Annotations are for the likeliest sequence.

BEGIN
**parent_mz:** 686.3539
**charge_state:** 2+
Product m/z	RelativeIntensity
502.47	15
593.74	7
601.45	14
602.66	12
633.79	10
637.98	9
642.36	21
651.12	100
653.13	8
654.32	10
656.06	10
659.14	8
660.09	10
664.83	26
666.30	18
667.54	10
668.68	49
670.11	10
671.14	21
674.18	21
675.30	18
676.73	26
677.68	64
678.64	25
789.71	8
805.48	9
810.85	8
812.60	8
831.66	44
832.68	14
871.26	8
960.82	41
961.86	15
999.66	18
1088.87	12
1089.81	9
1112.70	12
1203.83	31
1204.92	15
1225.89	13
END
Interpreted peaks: [(502.47, "y4"), (601.45, "y5"), (831.66, "y7"), (960.82, "y8"), (1088.87, "y9"), (1203.83, "y10"), (651.12, "y11++"), (642.36, "b6"), (999.66, "b9"), (1112.70, "b10"), (1225.89, "b11"), (593.74, "y10-H2O++"), (677.68, "precursor-H2O++"), (832.68, "y7 isotope"), (961.86, "y8 isotope"), (1089.81, "y9 isotope"), (1204.92, "y10 isotope")]
Proposed peptide: APDQETEVELIK
Estimated confidence: confident
PTMs: none
Molecular formula: C59H98N14O23
Calculated monoisotopic mass: 1370.6929 Da
Mass error: +0.2 ppm
Backbone bonds with an ion: 11 of 11
Measured neutral mass: 1370.693 Da
Residues whose order the peaks leave open: none

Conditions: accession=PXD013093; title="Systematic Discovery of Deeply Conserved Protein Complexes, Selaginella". Taxonomy: Selaginella moellendorffii. Enzyme: trypsin. Run on Orbitrap Fusion Lumos. Fragment masses are of low resolution, good to about 0.5 m/z.